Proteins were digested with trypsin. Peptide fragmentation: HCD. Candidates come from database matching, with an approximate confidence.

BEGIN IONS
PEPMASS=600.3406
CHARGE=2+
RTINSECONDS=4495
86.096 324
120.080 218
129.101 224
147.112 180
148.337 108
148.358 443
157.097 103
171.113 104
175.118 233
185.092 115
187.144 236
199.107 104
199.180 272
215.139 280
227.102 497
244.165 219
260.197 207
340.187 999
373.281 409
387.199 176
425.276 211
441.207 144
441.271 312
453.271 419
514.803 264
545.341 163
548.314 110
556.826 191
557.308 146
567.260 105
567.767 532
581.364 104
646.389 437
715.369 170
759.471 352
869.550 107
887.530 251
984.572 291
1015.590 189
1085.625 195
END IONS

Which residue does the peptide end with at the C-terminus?
R, arginine.

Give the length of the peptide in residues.
The peptide is 11 residues long.

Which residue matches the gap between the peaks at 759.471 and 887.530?
Between the peaks lies a gap of 128.059, matching glutamine (Q), for which the residue mass is 128.059.

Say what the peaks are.
175.118 y1 +R
545.341 y5
646.389 y6 +T
759.471 y7 +I
887.530 y8 +Q
1015.590 y9 +Q
556.826 y10^2 +P
185.092 b2 +SP
441.207 b4 +QQ
548.314 y10-NH3^2
157.097 a2
86.096 immonium L/I

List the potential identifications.
SPQQITGSLIR
ID confidence: 0.99

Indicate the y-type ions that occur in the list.
y1, y5, y6, y7, y8, y9 and y10.

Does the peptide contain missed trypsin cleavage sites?
No, none.

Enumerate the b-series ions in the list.
b2 and b4.

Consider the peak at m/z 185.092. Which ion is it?
The signal at m/z 185.092 is annotated b2: the first 2 residues (SP), charge 1+.